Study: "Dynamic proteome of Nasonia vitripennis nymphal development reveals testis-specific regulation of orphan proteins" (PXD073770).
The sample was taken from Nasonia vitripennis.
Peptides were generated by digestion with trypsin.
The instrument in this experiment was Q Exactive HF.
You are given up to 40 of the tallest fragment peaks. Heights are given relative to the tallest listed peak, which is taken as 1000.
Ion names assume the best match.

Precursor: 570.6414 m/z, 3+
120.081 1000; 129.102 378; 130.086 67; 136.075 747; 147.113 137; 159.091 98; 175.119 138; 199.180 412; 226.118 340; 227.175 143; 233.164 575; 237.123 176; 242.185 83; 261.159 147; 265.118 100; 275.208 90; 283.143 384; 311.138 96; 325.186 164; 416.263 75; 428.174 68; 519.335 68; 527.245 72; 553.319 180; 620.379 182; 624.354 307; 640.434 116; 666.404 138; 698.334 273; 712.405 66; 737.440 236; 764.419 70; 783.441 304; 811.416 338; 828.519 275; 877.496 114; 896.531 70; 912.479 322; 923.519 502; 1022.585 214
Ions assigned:
175.119	y1
416.263	y3
553.319	y4
666.404	y5
737.440	y6
923.519	y7
1022.585	y8
624.354	y10^2
261.159	b2
233.164	a2
226.118	int. PQ
325.186	int. PQV
428.174	int. SDPQ
120.081	immonium F
159.091	immonium W
Interpretation: FLSDPQVWALHIQR (0.99)
Formula: C80H120N22O20 | Theoretical neutral mass: 1708.9049 Da | Precursor mass error: -1.5 ppm | Intensity explained: 45% | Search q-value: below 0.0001